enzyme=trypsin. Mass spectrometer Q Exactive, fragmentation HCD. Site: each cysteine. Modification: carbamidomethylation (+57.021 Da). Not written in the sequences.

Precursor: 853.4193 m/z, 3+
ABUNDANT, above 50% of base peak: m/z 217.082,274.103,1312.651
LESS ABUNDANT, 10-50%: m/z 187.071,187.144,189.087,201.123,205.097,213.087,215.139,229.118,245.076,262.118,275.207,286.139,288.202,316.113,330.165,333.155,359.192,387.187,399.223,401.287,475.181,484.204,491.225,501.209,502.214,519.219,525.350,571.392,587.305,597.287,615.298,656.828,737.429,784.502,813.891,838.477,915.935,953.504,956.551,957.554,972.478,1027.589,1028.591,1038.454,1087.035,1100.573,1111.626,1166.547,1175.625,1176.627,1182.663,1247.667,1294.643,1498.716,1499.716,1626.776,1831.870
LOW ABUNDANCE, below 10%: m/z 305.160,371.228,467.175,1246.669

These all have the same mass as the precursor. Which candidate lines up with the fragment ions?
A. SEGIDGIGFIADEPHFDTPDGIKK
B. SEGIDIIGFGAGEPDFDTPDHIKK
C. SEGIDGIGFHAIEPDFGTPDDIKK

B
Number of matched b and y ions: 6 for A, 18 for B and 5 for C.

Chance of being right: 99%
Ion assignments:
m/z 187.071: internal-EG
m/z 189.087: a2
m/z 201.123: internal-ID-CO
m/z 205.097: internal-GF
m/z 213.087: internal-PD
m/z 217.082: b2
m/z 229.118: internal-ID
m/z 262.118: internal-GFG
m/z 274.103: b3
m/z 275.207: y2
m/z 286.139: internal-GID
m/z 333.155: internal-GFGA
m/z 359.192: a4
m/z 387.187: b4
m/z 399.223: internal-GIDI
m/z 475.181: internal-PDFD
m/z 484.204: b5-H2O
m/z 502.214: b5
m/z 525.350: y4
m/z 587.305: a6
m/z 597.287: b6-H2O
m/z 615.298: b6
m/z 656.828: y11++
m/z 737.429: y6
m/z 813.891: y15++
m/z 838.477: y7
m/z 915.935: y17++
m/z 953.504: y8
m/z 972.478: y18++
m/z 1100.573: y9
m/z 1294.643: y11-H2O
m/z 1312.651: y11
m/z 1498.716: y13
m/z 1499.716: y13 M+1
m/z 1626.776: y15
Apparently also in the isolation window: TLDEAM(ox)AGDNVGLLLR, 2+, precursor 852.43. Ions: b2 215.139, y2 288.202, b3 330.165, y3 401.287, y5 571.392, y7 784.502, y9 956.551, y10 1027.589